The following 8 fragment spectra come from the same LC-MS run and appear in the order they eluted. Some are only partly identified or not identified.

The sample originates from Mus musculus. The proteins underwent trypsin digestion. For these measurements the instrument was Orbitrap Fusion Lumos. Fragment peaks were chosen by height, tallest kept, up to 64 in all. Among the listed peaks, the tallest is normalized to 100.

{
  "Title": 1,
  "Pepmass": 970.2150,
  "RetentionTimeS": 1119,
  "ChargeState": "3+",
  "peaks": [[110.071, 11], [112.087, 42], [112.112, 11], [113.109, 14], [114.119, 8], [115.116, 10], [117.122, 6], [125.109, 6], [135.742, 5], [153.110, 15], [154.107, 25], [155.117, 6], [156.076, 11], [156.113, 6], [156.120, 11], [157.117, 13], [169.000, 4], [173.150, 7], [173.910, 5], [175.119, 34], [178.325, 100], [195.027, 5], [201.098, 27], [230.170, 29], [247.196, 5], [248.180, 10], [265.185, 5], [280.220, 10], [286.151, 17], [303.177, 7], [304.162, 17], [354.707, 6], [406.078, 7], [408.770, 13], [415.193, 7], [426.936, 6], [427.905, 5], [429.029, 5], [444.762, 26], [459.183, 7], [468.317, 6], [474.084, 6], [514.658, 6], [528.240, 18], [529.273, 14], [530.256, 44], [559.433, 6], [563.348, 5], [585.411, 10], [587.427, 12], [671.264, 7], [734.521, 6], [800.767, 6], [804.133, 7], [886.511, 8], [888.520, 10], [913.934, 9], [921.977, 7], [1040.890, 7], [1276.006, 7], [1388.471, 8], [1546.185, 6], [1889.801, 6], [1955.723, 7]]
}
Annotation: nothing assigned
Potential peptides: not identified

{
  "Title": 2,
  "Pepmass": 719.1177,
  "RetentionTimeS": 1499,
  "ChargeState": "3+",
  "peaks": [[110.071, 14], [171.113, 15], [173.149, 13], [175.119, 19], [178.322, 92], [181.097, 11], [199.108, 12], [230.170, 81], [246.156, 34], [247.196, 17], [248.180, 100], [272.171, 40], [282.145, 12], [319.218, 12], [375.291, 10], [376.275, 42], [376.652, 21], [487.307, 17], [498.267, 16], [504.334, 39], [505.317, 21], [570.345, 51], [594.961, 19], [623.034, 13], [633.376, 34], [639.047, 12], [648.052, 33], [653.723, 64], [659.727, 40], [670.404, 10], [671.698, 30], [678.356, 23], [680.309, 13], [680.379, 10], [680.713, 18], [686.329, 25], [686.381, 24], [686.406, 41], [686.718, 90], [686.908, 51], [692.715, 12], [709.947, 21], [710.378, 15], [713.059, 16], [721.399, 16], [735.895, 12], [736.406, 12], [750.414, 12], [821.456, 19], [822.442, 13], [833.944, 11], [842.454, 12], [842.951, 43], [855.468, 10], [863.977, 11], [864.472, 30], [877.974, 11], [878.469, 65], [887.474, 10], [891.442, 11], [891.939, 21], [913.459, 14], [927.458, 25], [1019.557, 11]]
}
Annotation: nothing assigned
Potential peptides: no reliable match

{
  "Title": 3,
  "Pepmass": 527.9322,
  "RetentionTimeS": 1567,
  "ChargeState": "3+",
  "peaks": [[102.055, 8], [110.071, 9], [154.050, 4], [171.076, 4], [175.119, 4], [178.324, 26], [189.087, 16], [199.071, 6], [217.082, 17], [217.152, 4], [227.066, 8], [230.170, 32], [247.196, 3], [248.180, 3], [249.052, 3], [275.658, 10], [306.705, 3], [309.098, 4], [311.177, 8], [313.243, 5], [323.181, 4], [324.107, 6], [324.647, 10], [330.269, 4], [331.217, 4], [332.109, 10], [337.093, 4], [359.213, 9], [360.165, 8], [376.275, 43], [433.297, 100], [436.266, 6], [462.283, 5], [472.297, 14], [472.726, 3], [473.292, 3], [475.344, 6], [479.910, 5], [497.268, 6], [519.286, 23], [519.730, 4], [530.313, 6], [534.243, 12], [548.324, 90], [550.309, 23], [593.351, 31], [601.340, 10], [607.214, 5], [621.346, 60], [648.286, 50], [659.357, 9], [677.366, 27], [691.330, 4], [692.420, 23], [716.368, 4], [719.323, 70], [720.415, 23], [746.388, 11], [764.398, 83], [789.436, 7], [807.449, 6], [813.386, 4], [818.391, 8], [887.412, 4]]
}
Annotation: nothing assigned
Potential peptides: no peptide assigned

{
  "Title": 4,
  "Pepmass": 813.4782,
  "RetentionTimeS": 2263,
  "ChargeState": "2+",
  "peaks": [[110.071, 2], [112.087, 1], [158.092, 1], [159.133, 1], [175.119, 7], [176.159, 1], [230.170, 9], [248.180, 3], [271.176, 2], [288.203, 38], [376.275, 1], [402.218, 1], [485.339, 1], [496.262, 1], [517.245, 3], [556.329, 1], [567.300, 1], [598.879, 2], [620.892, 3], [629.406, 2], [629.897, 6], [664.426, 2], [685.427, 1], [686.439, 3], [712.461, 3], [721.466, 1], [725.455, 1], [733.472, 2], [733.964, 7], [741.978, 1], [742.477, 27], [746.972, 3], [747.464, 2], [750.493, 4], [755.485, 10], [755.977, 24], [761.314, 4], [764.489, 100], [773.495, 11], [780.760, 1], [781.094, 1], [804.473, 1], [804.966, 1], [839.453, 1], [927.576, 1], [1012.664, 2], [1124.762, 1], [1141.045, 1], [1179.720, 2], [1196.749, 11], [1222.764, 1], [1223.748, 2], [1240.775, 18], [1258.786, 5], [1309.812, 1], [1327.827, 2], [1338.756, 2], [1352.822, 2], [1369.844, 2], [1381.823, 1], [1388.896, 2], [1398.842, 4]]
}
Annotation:
175.119 → y1
288.203 → y2
485.339 → b2
1338.756 → b7
158.092 → y1-NH3
271.176 → y2-NH3
1012.664 → b5-H3PO4
1240.775 → b7-H3PO4
620.892 → b7-H3PO4²⁺
764.489 → prec-H3PO4²⁺
804.473 → prec-H2O²⁺
804.966 → prec-NH3²⁺
112.087 → imm(R-NH3)
230.170 → intact tag
Potential peptides:
1. (tmt)-VRK(tmt)TS(ph)LDLR (prob. 0.60)
2. (tmt)-VRK(tmt)T(ph)SLDLR (prob. 0.25)

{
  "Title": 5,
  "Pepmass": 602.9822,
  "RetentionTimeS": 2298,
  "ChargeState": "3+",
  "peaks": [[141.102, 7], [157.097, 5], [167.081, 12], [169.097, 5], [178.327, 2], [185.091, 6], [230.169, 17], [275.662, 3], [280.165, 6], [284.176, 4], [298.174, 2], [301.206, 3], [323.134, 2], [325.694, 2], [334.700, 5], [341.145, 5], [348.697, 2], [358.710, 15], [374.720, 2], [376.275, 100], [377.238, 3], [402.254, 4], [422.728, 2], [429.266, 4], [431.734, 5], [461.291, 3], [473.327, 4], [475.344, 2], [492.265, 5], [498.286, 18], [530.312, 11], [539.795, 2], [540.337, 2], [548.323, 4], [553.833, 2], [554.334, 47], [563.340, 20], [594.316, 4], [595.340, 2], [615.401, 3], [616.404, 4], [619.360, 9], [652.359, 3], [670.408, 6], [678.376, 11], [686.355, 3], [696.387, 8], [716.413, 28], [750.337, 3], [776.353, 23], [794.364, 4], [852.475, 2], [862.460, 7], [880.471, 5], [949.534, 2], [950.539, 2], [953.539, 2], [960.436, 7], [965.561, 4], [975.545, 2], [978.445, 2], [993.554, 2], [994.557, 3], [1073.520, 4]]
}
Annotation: nothing assigned
Potential peptides: unidentified

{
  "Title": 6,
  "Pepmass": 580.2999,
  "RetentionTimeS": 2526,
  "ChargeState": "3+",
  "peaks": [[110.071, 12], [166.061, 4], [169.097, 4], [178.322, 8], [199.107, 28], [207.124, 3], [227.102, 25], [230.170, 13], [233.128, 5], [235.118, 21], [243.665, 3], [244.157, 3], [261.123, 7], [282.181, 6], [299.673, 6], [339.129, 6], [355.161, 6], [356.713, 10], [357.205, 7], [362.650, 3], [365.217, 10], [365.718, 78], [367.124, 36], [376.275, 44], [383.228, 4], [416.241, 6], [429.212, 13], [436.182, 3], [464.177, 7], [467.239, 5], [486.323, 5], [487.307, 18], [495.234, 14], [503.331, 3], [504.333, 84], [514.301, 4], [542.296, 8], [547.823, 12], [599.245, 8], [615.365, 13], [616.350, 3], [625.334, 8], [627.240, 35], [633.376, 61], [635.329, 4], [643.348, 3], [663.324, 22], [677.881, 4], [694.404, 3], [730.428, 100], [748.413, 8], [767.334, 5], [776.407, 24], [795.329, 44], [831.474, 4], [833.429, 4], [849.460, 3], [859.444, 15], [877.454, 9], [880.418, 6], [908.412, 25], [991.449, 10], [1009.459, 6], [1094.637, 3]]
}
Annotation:
376.275 → y1
504.333 → y2
633.376 → y3
730.428 → y4
365.718 → y4²⁺
1009.459 → b5
486.323 → y2-H2O
487.307 → y2-NH3
244.157 → y2-NH3²⁺
615.365 → y3-H2O
616.350 → y3-NH3
356.713 → y4-H2O²⁺
357.205 → y4-NH3²⁺
625.334 → y8-NH3²⁺
991.449 → b5-H2O
199.107 → int(PE-CO)
227.102 → int(PE)
355.161 → int(PEQ)
230.170 → intact tag
Potential peptides:
1. (tmt)-Y(ph)FELFPEQK(tmt) (prob. 0.60)

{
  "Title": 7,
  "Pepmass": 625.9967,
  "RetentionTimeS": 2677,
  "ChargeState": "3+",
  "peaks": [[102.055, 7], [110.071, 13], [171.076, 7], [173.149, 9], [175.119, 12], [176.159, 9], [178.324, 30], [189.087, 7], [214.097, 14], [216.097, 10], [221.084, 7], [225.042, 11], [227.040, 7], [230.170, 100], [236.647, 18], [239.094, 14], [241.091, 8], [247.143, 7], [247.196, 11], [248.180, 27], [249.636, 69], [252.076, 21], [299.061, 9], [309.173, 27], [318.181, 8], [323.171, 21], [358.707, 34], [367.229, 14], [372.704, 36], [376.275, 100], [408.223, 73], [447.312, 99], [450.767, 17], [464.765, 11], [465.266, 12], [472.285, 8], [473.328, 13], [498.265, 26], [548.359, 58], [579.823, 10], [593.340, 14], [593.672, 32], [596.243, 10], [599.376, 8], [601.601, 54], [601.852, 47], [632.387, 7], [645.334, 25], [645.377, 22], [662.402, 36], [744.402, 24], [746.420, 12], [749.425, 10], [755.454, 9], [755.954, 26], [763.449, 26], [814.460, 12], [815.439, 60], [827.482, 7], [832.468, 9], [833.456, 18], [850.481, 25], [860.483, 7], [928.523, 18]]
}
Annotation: nothing assigned
Potential peptides: none found

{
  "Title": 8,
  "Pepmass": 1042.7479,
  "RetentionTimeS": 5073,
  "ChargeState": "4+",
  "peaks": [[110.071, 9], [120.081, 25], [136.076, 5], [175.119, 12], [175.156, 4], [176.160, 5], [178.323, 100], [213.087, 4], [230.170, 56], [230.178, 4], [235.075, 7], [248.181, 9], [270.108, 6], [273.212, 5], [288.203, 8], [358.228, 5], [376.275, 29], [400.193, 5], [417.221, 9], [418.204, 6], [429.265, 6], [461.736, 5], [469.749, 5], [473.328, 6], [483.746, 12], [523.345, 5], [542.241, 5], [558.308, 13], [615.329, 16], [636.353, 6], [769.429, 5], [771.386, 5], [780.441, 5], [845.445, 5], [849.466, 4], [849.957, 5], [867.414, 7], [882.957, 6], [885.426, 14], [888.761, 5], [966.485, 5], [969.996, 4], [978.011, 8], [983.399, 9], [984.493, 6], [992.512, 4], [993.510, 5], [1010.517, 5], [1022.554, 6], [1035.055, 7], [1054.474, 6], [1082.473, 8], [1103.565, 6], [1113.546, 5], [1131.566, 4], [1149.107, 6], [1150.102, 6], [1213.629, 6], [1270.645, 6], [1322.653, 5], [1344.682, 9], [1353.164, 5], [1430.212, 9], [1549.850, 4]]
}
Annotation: nothing assigned
Potential peptides: unassigned